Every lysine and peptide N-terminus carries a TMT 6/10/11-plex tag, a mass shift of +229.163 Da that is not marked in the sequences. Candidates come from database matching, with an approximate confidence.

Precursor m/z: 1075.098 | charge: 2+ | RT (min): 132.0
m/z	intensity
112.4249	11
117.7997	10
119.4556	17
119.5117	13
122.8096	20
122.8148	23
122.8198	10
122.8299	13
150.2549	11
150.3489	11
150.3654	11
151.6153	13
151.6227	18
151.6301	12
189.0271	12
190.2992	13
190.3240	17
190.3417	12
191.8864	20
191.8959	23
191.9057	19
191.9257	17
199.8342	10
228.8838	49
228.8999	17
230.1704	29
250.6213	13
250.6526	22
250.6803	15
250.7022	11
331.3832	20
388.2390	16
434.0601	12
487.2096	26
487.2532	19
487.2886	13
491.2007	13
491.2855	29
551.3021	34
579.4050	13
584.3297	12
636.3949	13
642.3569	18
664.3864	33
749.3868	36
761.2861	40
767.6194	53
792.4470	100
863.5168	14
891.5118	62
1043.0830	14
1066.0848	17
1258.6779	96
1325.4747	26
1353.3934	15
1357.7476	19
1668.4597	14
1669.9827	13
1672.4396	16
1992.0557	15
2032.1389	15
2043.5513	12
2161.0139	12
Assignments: 749.3868 = y4+, 1258.6779 = y9+, 1357.7476 = y10+ +V, 388.2390 = b2+ +GT, 551.3021 = b3+ +Y, 664.3864 = b4+ +I, 792.4470 = b5+ +Q, 891.5118 = b6+ +V, 636.3949 = a4+, 863.5168 = a6+, 1066.0848 = p-H2O++, 230.1704 = intact tag
Candidate: GTYIQVPAIIDKEED
Chance of being right: 0.90
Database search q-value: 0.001
Protein match: Aspartyl/glutamyl-tRNA(Asn/Gln) amidotransferase subunit C (gatC, A0AAX0K5V8)
Location: 84-98
Precursor neutral mass: 2148.181 Da
Order taken from the database: G1-T2, P7-D11, K12-D15

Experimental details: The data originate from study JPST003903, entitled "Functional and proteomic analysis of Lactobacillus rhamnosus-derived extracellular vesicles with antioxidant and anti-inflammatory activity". Organism of origin: Lacticaseibacillus rhamnosus. Conditions of this sample: strain: BS-Pro-8 (KCTC 15876BP); material: bacterial vesicles (extracellular vesicles and cell-derived vesicles, pooled); method: TMT 6-plex, nano-LC C18, Orbitrap Exploris 480; tmt channels: extracellular vesicles and cell-derived vesicles. Proteins were proteolysed with trypsin. Fragmentation type: HCD.